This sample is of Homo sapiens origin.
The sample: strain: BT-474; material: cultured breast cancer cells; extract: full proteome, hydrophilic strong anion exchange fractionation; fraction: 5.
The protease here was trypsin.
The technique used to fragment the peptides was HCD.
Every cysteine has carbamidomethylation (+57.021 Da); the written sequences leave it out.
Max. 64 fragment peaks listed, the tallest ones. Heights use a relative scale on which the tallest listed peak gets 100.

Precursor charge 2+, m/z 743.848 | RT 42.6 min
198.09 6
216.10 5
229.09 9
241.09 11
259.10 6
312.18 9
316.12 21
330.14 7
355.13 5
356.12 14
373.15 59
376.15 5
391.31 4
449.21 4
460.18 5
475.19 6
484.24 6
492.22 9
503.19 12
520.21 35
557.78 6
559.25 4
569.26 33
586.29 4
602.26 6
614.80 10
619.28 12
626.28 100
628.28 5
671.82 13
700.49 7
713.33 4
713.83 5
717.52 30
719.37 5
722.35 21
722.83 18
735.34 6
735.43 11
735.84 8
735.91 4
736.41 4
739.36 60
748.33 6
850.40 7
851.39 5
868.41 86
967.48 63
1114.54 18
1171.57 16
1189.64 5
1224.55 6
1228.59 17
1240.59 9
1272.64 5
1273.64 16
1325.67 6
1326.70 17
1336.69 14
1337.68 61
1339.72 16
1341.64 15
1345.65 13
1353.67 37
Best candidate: (+43.01)-TNGGFVELGPCHR
Assignment confidence: 99%
Modifications: carbamylation on the N-terminus
Elemental formula: C62H95N21O20S
Calculated mass: 1485.6783 Da
Explained intensity: 62%
Protein's organism: Homo sapiens
Explained peaks:
y5: 626.28
y7: 868.41
y8: 967.48
y6: 739.36
b4: 373.15
b5: 520.21
y4: 569.26
b3: 316.12
y9: 1114.54
y11: 1228.59
y10: 1171.57
b4-NH3: 356.12
y12^2: 671.82
b6: 619.28
b5-NH3: 503.19
b2-H2O: 241.09
y11^2: 614.80
int. NGG: 229.09
a5: 492.22
y2: 312.18
y7-H2O: 850.40
y9^2: 557.78
b6-NH3: 602.26
y8^2: 484.24
b2: 259.10
b7: 748.33
b4-H2O: 355.13
y10^2: 586.29